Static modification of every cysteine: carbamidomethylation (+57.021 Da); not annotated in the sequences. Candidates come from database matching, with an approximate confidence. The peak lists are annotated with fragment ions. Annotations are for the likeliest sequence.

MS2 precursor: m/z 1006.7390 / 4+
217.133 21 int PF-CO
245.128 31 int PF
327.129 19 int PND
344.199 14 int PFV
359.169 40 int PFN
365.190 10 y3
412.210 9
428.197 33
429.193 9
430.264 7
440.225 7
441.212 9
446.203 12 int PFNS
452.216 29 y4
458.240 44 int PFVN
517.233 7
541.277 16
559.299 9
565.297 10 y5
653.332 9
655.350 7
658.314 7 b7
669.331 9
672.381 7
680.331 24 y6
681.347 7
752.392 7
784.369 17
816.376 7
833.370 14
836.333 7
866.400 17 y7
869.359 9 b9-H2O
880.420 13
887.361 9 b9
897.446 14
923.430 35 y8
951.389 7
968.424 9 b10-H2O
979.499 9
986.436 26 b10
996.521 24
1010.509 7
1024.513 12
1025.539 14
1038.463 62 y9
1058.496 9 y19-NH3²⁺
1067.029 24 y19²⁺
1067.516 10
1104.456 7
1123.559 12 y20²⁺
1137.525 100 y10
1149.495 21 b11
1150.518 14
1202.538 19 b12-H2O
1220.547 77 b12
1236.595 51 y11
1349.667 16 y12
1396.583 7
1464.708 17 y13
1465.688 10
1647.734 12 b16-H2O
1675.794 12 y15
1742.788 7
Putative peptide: LGVDSEGNDVYAPFNSLLPFVNPNDLVVDGWDISSMK
Confidence in the match: 99%
Calculated monoisotopic mass: 4022.9248 Da
Error: +0.5 ppm
Bond coverage: 19 of 36
Order not fixed by the main ion series: L1-G7, N8-D9, P13-L17, P19-N22, P23-N24, S35-K37

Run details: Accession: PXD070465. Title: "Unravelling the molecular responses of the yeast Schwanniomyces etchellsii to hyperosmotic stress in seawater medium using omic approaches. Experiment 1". Conditions of this sample: organism: Schwanniomyces etchellsii; strain: CECT 11406; material: yeast cells. Protein digestion was performed with trypsin. Recorded on TripleTOF 6600+.